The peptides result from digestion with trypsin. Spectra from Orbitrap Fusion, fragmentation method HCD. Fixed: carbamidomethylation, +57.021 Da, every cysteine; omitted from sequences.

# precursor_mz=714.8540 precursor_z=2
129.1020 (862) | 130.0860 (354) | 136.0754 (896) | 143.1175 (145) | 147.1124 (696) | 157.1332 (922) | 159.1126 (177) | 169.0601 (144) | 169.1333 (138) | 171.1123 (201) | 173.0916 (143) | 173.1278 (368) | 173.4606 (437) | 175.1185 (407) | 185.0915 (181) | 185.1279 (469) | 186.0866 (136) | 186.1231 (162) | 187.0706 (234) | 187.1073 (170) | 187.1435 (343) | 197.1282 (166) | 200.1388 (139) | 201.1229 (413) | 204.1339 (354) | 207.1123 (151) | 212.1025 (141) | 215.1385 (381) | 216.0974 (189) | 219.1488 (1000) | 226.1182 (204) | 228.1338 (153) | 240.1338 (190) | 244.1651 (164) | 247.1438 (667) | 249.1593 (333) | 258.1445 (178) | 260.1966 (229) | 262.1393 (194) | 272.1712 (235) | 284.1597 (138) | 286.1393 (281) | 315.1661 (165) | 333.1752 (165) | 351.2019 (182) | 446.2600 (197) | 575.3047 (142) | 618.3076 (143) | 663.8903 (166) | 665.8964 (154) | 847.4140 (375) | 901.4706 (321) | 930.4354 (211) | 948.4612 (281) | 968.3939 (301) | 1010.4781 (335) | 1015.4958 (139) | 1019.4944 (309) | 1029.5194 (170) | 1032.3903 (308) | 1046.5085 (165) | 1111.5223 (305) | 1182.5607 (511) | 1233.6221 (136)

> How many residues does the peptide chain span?
It contains 12 residues.

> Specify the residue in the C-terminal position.
K, that is, lysine.

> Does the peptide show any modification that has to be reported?
No, none.

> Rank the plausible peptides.
VFATYTQEQVDK [0.99]

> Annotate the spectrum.
* 129.1020 = y_1-H2O
* 130.0860 = y_1-NH3
* 136.0754 = imm Y
* 147.1124 = y_1
* 219.1488 = a_2
* 247.1438 = b_2
* 262.1393 = y_2
* 618.3076 = y_5
* 847.4140 = y_7
* 1010.4781 = y_8
* 1111.5223 = y_9
* 1182.5607 = y_10

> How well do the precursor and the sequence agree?
The error is +0.1 ppm, given a calculated m/z of 714.8539.

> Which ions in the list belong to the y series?
y1, y2, y5, y7, y8, y9 and y10.

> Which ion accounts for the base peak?
The peak at m/z 219.1488 belongs to a_2, i.e. the first 2 residues (VF), charge 1+, minus CO.